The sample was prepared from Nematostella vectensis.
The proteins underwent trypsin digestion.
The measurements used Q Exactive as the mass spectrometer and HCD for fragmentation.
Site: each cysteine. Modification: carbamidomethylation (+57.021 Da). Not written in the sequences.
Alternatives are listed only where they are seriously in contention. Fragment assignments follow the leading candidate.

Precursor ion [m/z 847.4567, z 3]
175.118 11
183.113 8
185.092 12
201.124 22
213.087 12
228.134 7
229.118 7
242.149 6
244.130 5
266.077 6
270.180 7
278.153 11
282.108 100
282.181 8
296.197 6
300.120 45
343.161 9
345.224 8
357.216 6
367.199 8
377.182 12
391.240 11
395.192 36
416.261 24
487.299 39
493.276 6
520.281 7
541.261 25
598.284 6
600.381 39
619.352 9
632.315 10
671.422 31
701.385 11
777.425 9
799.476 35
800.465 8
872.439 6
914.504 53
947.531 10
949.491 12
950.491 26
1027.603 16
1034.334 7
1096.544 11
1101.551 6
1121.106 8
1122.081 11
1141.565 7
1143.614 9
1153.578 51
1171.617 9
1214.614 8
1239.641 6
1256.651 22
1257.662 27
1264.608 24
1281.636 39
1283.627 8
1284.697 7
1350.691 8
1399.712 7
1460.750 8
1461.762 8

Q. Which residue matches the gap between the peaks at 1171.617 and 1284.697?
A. Difference 113.080, in line with leucine or isoleucine (L/I) (residue mass 113.084).

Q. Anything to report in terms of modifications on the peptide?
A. The answer is no.

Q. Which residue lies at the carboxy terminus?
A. Arginine, i.e. R.

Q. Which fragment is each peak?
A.
  175.118 y1
  345.224 y3
  416.261 y4
  487.299 y5
  600.381 y6
  671.422 y7
  799.476 y8
  914.504 y9
  1256.651 y12
  201.124 b2
  357.216 b4
  1171.617 b11
  1284.697 b12
  1239.641 y12-NH3
  183.113 b2-H2O
  282.181 b3-H2O
  242.149 AAV internal
  244.130 SVG internal
  270.180 VGL internal
  343.161 IND internal
  1257.662 y12 13C

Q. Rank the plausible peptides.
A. {"LSVGLEDTKDLINDLDQALAAAVR": "confident"}
Probably mixed in: DPSIQGFCGIVEIMK, charge 2, m/z 847.42; its peaks: b2 213.087, y2 278.153, b3 300.120, y3 391.240, y4 520.281, b5 541.261, b6 598.284, y5 619.352, y9 1096.544, y10 1153.578, y11 1281.636